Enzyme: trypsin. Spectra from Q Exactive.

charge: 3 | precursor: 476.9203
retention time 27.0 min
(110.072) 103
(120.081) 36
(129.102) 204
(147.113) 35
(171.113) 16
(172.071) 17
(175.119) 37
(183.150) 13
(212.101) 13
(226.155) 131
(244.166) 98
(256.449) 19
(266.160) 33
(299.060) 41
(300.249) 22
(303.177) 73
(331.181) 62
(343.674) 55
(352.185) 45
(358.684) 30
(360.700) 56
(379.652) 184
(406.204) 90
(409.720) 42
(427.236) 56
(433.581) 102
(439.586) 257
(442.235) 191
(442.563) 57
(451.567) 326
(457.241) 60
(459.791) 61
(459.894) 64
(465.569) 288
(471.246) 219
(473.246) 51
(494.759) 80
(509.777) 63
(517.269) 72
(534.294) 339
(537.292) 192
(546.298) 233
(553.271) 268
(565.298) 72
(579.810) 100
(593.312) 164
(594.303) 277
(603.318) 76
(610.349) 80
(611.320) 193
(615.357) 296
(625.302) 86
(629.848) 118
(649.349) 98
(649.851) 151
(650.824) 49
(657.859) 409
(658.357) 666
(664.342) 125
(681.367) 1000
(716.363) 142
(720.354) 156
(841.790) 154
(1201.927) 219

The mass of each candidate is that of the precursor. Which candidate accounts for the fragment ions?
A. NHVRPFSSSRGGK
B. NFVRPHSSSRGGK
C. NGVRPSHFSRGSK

C; NGVRPSHFSRGSK. Match counts for b and y ions: 2 for A, 2 for B and 9 for C.

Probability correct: 99%
Peak identities:
- imm H, 110.072
- imm F, 120.081
- y(1)-H2O, 129.102
- y(1), 147.113
- b(2), 172.071
- y(7)^2, 409.720
- b(4), 427.236
- precursor-NH3^3, 471.246
- y(5)-NH3, 517.269
- y(5), 534.294
- y(10)^2, 579.810
- b(6)-H2O, 593.312
- b(6)-NH3, 594.303
- b(6), 611.320
- y(12)-NH3^2, 649.349
- y(12)-NH3^2 13C, 649.851
- y(12)^2, 657.859
- y(6)-NH3, 664.342
- y(6), 681.367